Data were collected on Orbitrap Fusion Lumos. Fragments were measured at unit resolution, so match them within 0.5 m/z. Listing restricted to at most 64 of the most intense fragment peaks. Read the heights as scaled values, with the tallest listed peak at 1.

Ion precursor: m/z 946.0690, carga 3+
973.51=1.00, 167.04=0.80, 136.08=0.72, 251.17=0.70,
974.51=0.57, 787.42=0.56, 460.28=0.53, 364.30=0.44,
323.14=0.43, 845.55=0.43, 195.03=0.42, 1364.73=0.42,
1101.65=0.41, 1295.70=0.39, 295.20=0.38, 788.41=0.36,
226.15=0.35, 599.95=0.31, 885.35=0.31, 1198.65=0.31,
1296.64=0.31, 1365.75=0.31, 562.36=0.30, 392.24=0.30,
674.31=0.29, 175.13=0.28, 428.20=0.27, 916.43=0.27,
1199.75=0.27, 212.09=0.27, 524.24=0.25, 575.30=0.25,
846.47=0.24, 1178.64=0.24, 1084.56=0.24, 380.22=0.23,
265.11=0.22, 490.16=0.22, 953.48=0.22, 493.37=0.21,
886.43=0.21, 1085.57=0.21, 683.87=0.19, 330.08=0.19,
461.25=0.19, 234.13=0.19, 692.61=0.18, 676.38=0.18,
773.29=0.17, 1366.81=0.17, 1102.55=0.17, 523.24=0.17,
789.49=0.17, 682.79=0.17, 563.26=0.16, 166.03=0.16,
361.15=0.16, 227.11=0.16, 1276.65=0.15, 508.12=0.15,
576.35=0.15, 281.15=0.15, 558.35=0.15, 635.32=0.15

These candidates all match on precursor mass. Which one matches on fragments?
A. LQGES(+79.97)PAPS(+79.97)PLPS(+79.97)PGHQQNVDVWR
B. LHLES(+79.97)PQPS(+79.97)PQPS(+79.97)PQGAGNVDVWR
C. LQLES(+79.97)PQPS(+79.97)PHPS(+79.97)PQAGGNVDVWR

Option B. Matched b and y ions stand at 10 for A, 17 for B and 12 for C.

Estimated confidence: 99%
Annotation: 175.13 [y1 +R], 361.15 [y2 +W], 460.28 [y3 +V], 575.30 [y4 +D], 674.31 [y5 +V], 788.41 [y6 +N], 845.55 [y7 +G], 916.43 [y8 +A], 973.51 [y9 +G], 1101.65 [y10 +Q], 1198.65 [y11 +P], 599.95 [y11^2+], 251.17 [b2 +LH], 364.30 [b3 +L], 493.37 [b4 +E], 885.35 [b7 +S(+79.97)PQ], 558.35 [y4-17], 1084.56 [y10-17], 562.36 [b5-98], 787.42 [b7-98], 1276.65 [b11-98], 461.25 [y3 iso1], 789.49 [y6 iso1], 846.47 [y7 iso1], 886.43 [b7 iso1], 974.51 [y9 iso1], 1085.57 [y10-17 iso1], 1102.55 [y10 iso1], 1199.75 [y11 iso1]